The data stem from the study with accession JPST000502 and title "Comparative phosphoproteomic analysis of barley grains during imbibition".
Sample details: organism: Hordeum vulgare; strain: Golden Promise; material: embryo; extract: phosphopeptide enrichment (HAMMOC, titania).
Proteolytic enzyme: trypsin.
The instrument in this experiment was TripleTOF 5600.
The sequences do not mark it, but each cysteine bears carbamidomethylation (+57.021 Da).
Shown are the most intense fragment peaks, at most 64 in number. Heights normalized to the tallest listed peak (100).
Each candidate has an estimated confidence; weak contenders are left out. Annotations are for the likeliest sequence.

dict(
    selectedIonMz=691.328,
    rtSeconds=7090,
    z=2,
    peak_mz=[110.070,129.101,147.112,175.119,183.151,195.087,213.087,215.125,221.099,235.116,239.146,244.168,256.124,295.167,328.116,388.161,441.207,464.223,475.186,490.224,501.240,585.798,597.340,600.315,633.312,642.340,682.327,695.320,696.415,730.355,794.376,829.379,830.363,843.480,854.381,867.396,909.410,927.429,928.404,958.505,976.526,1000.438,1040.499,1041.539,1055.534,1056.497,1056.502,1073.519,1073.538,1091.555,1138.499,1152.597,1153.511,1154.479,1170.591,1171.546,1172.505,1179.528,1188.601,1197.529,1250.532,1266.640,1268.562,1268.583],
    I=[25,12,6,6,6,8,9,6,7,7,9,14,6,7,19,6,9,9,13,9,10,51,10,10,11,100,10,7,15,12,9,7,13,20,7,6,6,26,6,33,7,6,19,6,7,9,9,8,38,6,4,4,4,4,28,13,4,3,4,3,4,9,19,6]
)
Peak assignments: 147.112 -> y1, 244.168 -> y2, 695.320 -> y5, 794.376 -> y6, 1056.497 -> y8, 1268.562 -> y10, 1138.499 -> b9, 129.101 -> y1-H2O, 597.340 -> y5-H3PO4, 696.415 -> y6-H3PO4, 843.480 -> y7-H3PO4, 958.505 -> y8-H3PO4, 1073.538 -> y9-H3PO4, 1153.511 -> y9-H2O, 1154.479 -> y9-NH3, 1170.591 -> y10-H3PO4, 1250.532 -> y10-H2O, 585.798 -> y10-H3PO4 2+, 1040.499 -> b9-H3PO4, 183.151 -> a2, 642.340 -> prec-H3PO4 2+, 682.327 -> prec-H2O 2+, 213.087 -> PD internal
Top hit: IPDDFVRQS[+79.9663]PK, 99%
Calculated mass: 1380.6439 Da
Share of listed intensity explained: 55%
Measured neutral mass: 1380.641 Da
Order taken from the database: P2-D3, D4-F5, R7-S9